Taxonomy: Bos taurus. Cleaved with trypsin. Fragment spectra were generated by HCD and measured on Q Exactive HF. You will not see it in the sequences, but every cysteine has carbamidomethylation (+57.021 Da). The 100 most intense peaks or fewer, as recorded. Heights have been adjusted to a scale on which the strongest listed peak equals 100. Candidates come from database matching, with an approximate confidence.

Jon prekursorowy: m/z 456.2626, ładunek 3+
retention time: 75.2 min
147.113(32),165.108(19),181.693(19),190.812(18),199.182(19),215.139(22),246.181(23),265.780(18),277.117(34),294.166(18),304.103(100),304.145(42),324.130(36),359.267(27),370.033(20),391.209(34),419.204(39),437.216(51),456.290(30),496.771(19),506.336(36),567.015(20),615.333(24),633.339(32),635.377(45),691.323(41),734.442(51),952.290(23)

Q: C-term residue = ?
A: K (lysine).

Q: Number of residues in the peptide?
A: A total of 12 residues.

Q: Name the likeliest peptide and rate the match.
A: EGHLPVVEFLVK - secure, 99%

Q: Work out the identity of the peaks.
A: 437.216 -> b4 | 734.442 -> y6 | 635.377 -> y5 | 419.204 -> b4-H2O | 324.130 -> b3 | 506.336 -> y4 | 277.117 -> int EF | 147.113 -> y1 | 633.339 -> b6 | 359.267 -> y3 | 615.333 -> b6-H2O | 246.181 -> y2

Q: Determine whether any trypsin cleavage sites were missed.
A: None were missed.

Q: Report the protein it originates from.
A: Cyclin-dependent kinase 4 inhibitor C (CDKN2C, A7MBB9), residues 113 to 124.

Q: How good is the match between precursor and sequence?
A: Theoretical m/z = 456.2625, thus error = +0.2 ppm.

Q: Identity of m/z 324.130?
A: m/z 324.130 is identified as b3, representing the first 3 residues (EGH), charge 1+.